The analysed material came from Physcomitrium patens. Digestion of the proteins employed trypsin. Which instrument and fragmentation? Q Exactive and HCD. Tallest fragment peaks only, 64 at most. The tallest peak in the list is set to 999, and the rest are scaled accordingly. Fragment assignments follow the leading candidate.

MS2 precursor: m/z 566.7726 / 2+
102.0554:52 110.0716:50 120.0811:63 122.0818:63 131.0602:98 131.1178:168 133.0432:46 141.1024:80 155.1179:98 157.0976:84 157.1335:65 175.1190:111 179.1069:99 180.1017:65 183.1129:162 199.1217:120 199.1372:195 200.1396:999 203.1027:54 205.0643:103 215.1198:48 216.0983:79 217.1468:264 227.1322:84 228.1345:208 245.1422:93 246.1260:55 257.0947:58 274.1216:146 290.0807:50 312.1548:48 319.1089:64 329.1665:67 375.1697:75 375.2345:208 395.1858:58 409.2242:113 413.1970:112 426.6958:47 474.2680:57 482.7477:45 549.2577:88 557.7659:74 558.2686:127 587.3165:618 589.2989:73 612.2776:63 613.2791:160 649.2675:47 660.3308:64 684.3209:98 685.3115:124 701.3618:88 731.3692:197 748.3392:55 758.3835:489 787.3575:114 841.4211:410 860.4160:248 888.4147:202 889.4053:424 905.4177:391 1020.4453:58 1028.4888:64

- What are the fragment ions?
  y1 175.1190
a2 200.1396
b2 228.1345
int M(ox)GN 319.1089
b3 375.1697
y3 375.2345
p-H2O²⁺ 557.7659
p-NH3²⁺ 558.2686
y5 587.3165
y6 701.3618
y7 758.3835
y8-CH4SO 841.4211
y8 905.4177

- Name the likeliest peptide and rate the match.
  NIM(ox)GNPDLSR (very strong)

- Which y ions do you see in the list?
  y1, y3, y5, y6, y7 and y8.

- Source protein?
  Large ribosomal subunit protein uL4 C-terminal domain-containing protein (LOC112273350, A9S181), residues 286 to 295.